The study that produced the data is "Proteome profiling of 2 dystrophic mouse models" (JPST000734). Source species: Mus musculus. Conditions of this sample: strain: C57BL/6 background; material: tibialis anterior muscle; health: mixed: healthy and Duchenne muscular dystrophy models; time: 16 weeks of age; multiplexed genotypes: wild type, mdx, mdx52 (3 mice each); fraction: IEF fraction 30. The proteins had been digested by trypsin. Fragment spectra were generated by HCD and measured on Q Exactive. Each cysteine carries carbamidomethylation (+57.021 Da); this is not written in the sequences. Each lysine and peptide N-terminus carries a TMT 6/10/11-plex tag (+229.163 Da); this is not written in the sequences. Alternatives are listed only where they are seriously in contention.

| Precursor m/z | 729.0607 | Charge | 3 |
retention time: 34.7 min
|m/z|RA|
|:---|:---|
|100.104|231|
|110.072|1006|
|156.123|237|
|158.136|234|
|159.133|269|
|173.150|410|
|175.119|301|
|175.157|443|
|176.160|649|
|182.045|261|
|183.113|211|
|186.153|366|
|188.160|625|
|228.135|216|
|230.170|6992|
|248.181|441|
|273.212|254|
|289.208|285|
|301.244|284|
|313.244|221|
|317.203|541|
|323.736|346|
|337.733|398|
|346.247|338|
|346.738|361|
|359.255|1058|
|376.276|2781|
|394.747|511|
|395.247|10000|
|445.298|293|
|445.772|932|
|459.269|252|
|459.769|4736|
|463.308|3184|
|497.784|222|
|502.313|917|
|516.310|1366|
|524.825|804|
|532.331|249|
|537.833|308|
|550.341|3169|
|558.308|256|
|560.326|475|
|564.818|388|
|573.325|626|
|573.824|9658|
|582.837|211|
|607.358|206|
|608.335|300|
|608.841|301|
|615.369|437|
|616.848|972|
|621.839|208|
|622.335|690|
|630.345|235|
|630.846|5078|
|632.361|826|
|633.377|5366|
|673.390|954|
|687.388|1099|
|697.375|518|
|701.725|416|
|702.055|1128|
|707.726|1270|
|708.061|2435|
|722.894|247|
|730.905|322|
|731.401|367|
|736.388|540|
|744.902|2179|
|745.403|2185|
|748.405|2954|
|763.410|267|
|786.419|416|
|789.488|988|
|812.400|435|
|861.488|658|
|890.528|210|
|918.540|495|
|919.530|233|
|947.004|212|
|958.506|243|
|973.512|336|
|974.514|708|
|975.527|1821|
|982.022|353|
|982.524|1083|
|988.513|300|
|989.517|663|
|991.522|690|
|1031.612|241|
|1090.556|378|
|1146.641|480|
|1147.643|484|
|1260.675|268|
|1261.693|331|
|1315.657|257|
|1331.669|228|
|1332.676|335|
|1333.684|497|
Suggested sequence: SKDEIDNLDM[Oxidation]SSK
P(correct): 99%
Alternative assignments: -
Theoretical neutral mass: 2184.1552 Da; Explained intensity: 73%; Source protein: ATP-dependent translocase ABCB1 (Abcb1a, P21447); Location: 640-652; Organism: Mus musculus; Precursor neutral mass: 2184.160 Da; Residues the ladder does not order: none
Matched peaks: y1+ 376.276; y2+ 463.308; y3+ 550.341; y4+ 697.375; y5+ 812.400; b1+ 317.203; b2++ 337.733; b3+ 789.488; b3++ 395.247; b4++ 459.769; b5+ 1031.612; b5++ 516.310; b6+ 1146.641; b6++ 573.824; b7+ 1260.675; b7++ 630.846; b8++ 687.388; b9++ 744.902; y2-H2O+ 445.298; y3-H2O+ 532.331; y4-CH4SO+ 633.377; y5-CH4SO+ 748.405; y6-CH4SO+ 861.488; y7-CH4SO+ 975.527; y8-CH4SO+ 1090.556; y10-CH4SO+ 1332.676; b6-H2O++ 564.818; b7-H2O++ 621.839; b7-NH3++ 622.335; b9-NH3++ 736.388; a1+ 289.208; precursor-CH4SO+++ 707.726; int NL 228.135; cleaved tag 230.170; precursor-CH4SO+++ isotope 708.061; b9++ isotope 745.403; b6+ isotope 1147.643; y10-CH4SO+ isotope 1333.684